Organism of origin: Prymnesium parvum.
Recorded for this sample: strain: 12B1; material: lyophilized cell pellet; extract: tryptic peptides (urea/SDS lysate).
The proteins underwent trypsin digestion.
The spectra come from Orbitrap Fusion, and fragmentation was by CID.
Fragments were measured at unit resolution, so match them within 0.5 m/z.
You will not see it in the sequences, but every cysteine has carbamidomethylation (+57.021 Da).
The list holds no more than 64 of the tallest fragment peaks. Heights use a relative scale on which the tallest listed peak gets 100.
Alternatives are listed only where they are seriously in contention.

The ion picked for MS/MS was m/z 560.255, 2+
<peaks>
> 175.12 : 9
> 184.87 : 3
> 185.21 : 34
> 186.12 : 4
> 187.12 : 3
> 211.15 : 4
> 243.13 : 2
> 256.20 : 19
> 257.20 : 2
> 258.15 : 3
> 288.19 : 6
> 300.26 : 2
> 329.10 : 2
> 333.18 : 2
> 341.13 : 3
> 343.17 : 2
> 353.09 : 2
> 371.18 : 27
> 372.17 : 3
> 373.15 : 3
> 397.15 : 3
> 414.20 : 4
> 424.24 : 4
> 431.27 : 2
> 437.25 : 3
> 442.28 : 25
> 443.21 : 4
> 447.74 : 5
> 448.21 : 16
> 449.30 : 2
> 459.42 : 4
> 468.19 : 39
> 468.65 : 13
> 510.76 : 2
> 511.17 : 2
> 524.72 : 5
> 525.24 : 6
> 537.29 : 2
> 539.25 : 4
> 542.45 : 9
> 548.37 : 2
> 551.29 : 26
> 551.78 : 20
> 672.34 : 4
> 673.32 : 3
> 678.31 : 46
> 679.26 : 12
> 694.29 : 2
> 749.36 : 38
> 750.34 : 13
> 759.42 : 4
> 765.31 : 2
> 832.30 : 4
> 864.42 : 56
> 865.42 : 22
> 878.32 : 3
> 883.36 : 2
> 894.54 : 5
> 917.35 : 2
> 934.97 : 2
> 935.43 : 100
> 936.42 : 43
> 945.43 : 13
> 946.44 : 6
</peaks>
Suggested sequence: ALADADDCIR
Assignment confidence: confident, 99%
Formula: C44H74N14O18S
Explained intensity: 81%
Bonds covered: 8 of 9
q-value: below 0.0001
Measured neutral mass: 1118.495 Da
Order taken from the database: none
Assigned peaks: 175.12 (y1), 185.21 (b2), 256.20 (b3), 288.19 (y2), 371.18 (b4), 372.17 (b4 isotope), 424.24 (b5-H2O), 431.27 (y3-NH3), 442.28 (b5), 443.21 (b5 isotope), 448.21 (y3), 449.30 (y3 isotope), 468.19 (y8++), 524.72 (y9++), 539.25 (b6-H2O), 551.29 (prec-H2O++), 672.34 (b7), 678.31 (y5), 679.26 (y5 isotope), 749.36 (y6), 750.34 (y6 isotope), 832.30 (b8), 864.42 (y7), 865.42 (y7 isotope), 935.43 (y8), 936.42 (y8 isotope), 945.43 (b9), 946.44 (b9 isotope)